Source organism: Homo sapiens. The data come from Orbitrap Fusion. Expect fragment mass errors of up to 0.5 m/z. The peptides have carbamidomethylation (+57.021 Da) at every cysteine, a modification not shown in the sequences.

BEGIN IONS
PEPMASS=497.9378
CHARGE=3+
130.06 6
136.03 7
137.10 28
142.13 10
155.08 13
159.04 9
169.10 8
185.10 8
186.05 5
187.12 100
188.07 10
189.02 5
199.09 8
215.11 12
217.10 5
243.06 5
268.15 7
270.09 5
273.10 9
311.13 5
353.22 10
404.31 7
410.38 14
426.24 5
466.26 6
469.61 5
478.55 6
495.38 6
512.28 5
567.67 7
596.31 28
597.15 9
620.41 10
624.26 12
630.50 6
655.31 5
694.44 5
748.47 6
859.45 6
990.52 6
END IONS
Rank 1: TIESANQQTDK[+8.0142]LK[+8.0142]
Posterior probability: 0.99
Alternatives: none
Modified residues: a heavy SILAC label on K11 and a heavy SILAC label on K13; Chemical formula: C49[13C]12H106N14[15N]4O24; Calculated monoisotopic mass: 1490.7911 Da; Error: +0.3 ppm; Bonds covered: 7 of 12; From protein: Signal recognition particle subunit SRP72 (SRP72, O76094); Residues: 100-112; Organism: Homo sapiens; Precursor neutral mass: 1490.792 Da; Residues the ladder does not order: T1-I2, E3-A5, N6-Q7, T9-D10
Peak annotations: 137.10 y1-H2O | 155.08 y1 | 187.12 a2 | 215.11 b2 | 268.15 y2 | 404.31 y3 | 620.41 y5 | 630.50 y11-H2O++ | 748.47 y6 | 859.45 y7-NH3 | 990.52 y8